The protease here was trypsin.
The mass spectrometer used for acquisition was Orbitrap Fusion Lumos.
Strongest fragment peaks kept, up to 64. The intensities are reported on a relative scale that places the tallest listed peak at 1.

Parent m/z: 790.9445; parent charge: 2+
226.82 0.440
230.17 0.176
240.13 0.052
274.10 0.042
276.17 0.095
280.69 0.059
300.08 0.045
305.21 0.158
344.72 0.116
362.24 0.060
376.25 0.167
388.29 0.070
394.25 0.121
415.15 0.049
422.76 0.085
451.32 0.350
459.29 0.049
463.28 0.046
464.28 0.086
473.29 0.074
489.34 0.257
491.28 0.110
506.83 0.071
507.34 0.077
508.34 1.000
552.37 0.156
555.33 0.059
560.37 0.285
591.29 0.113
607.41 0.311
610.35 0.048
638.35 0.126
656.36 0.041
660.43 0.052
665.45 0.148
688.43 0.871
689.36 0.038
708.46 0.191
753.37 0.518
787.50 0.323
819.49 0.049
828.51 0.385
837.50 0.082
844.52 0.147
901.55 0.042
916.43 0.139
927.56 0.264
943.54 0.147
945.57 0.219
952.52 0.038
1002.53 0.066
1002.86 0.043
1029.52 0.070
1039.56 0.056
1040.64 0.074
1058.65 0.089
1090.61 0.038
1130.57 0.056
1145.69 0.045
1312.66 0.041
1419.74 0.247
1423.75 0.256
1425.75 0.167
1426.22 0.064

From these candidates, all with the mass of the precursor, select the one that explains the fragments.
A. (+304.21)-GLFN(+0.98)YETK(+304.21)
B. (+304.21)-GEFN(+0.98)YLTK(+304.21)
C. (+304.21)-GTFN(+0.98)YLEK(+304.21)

B, (+304.21)-GEFN(+0.98)YLTK(+304.21). Totals of matched b and y ions: 5 for A, 13 for B and 5 for C.

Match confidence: 99%
Marked peaks: 305.21 (tag ion) | 362.24 (b1) | 451.32 (y1) | 463.28 (a2) | 491.28 (b2) | 552.37 (y2) | 610.35 (a3) | 638.35 (b3) | 665.45 (y3) | 753.37 (b4) | 828.51 (y4) | 916.43 (b5) | 943.54 (y5) | 1029.52 (b6) | 1090.61 (y6) | 1130.57 (b7)